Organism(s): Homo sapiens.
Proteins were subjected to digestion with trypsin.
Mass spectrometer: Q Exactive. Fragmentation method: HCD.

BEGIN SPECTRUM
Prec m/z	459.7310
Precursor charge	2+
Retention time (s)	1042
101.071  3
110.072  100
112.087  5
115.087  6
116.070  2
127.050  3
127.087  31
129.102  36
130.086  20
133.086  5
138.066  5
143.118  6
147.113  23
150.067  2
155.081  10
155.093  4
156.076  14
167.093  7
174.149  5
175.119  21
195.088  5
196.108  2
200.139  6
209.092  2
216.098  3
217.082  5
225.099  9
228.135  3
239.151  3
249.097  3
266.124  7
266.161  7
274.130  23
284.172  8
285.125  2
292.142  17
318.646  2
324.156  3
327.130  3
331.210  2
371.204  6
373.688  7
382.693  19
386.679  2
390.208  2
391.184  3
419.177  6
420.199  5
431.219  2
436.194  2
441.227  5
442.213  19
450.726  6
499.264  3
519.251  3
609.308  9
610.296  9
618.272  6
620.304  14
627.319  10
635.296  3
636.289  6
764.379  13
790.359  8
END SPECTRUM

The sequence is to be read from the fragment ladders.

Charge 2+ and m/z 459.7310 put the neutral mass of the precursor at 917.447 Da.

The y ions, taken from the C-terminus, build up from water plus a proton (19.018):
y1 147.113: +128.095 = K
y2 284.172: +137.059 = H
y3 371.204: +87.032 = S
y4 499.264: +128.060 = Q
y5 627.319: +128.055 = Q
y6 764.379: +137.060 = H
MH+ - last y ion: 154.08 = a gap, perhaps G + P

We read the b series from the N-terminus, starting from a proton (1.007):
b2 155.081: +154.074 = a gap, perhaps G + P
b3 292.142: +137.061 = H
b4 420.199: +128.057 = Q
b6 635.296: +215.097 = a gap, perhaps N + T, or Q + S
From the last b ion to the whole peptide (MH+, less water): 265.15 = a gap, perhaps H + K

These singly charged ions give only part of the sequence: (154.074 Da)HQQSHK.

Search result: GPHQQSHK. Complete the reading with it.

- GP: calculated 154.074, observed 154.074
Its calculated mass is 917.447 Da, and the precursor gives 917.447.

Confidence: very high
Peak labels: 101.071: immonium Q | 110.072: immonium H | 127.087: a2 | 129.102: y1-H2O | 130.086: y1-NH3 | 147.113: y1 | 155.081: b2 | 216.098: int(QS) | 225.099: int(SH) | 266.124: int(HQ) | 266.161: y2-H2O | 274.130: b3-H2O | 284.172: y2 | 292.142: b3 | 371.204: y3 | 373.688: y6-H2O++ | 382.693: y6++ | 386.679: b7++ | 420.199: b4 | 431.219: y7++ | 450.726: precursor-H2O++ | 499.264: y4 | 609.308: y5-H2O | 610.296: y5-NH3 | 627.319: y5 | 635.296: b6 | 764.379: y6